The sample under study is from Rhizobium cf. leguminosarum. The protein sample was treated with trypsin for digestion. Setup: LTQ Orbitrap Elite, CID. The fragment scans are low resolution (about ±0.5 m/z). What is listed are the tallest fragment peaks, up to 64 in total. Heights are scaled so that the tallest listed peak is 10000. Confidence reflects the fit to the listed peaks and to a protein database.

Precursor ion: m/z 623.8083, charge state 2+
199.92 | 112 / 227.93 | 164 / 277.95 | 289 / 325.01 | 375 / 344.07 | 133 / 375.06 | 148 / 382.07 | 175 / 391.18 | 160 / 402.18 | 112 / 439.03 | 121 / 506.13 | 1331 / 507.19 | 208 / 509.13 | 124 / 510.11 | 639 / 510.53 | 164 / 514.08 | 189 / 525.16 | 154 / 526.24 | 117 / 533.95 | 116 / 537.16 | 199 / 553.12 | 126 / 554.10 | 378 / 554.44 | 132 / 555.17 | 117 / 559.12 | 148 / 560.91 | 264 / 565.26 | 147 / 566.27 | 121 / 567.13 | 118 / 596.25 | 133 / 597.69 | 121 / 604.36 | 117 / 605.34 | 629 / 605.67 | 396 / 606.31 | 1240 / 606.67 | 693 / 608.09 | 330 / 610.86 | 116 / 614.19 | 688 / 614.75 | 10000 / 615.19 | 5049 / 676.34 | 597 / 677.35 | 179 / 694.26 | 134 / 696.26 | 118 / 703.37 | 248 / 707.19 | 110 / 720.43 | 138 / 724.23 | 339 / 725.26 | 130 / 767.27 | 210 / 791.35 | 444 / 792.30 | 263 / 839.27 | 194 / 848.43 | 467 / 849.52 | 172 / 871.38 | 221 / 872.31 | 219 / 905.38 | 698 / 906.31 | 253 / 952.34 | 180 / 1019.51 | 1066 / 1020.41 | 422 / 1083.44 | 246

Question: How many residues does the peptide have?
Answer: Length: 12 residues.

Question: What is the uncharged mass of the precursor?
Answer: 1245.602 Da, calculated as (m/z − 1.00728) × 2.

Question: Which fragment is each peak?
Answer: y4 = 506.13, y5 +V = 605.34, y6 +A = 676.34, y7 +D = 791.35, y8 +G = 848.43, y9 +G = 905.38, y10 +N = 1019.51, b3-NH3 = 325.01, b6-NH3 = 554.10, b8-NH3 = 724.23, b11-NH3 = 1083.44, precursor-H2O²⁺ = 614.75, y4 M+1 = 507.19, y6 M+1 = 677.35, b8-NH3 M+1 = 725.26, y7 M+1 = 792.30, y8 M+1 = 849.52, y9 M+1 = 906.31, y10 M+1 = 1020.41

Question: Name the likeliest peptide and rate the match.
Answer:
1. QVNGGDAVDLMK - 99%

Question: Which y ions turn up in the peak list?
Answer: y4, y5, y6, y7, y8, y9 and y10.